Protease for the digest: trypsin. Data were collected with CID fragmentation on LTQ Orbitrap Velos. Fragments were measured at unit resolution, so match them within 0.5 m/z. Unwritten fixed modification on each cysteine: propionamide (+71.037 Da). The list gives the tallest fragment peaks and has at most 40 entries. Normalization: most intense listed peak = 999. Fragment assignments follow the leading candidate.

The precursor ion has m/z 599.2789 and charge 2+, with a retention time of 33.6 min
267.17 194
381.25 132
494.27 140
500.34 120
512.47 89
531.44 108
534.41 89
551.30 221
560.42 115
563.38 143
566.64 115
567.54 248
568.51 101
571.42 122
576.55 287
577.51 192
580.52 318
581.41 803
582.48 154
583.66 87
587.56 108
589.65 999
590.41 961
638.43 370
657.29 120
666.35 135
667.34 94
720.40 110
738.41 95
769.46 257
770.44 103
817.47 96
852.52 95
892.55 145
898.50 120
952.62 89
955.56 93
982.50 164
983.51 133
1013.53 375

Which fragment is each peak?
381.25 -> y3 | 494.27 -> y4 | 551.30 -> y5 | 638.43 -> y6 | 769.46 -> y7 | 898.50 -> y8 | 1013.53 -> y9 | 560.42 -> b5 | 817.47 -> b8 | 770.44 -> y7 iso1

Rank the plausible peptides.
IADEMSGIM[Oxidation]SK
Assignment confidence: 99%
Could also be: n/a